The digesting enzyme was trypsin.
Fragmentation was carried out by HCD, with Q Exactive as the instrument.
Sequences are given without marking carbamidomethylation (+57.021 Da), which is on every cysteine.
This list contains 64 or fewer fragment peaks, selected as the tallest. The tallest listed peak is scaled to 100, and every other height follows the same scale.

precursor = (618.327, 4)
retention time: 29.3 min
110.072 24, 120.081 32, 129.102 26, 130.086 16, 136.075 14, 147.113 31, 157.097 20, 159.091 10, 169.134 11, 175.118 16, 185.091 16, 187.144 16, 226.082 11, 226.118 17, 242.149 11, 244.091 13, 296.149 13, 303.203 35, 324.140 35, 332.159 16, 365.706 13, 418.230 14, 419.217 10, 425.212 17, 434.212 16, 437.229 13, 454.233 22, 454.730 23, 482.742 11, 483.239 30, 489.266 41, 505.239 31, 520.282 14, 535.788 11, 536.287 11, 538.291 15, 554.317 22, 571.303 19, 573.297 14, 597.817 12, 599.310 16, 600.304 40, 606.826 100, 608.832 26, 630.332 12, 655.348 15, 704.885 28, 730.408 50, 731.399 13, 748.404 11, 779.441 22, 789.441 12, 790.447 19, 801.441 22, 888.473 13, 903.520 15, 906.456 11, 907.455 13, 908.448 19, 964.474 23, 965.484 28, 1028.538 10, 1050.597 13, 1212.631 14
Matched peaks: 606.826 -> b12^2, 730.408 -> y7, 489.266 -> y5, 600.304 -> y6-17, 303.203 -> y3, 147.113 -> y1, 704.885 -> b14^2, 129.102 -> y1-18, 110.072 -> imm H, 779.441 -> b7, 801.441 -> y8, 157.097 -> internal-GV, 571.303 -> b11^2, 425.212 -> b4, 226.118 -> internal-QP, 130.086 -> y1-17, 434.212 -> internal-PGHAA, 599.310 -> y6-18, 538.291 -> b5, 655.348 -> b13^2, 520.282 -> b5-18, 1212.631 -> b12, 418.230 -> y4, 244.091 -> internal-ADG, 888.473 -> y9, 365.706 -> y7^2, 597.817 -> b12-18^2, 536.287 -> b10^2+i, 535.788 -> b10^2, 748.404 -> b15^2, 242.149 -> internal-LQ
Best candidate: VSHTILQPGHAAPVSSSAIQADGVK
Certainty: 90%
Modifications: none
Calculated monoisotopic mass: 2469.2976 Da
Neutral mass: 2469.279 Da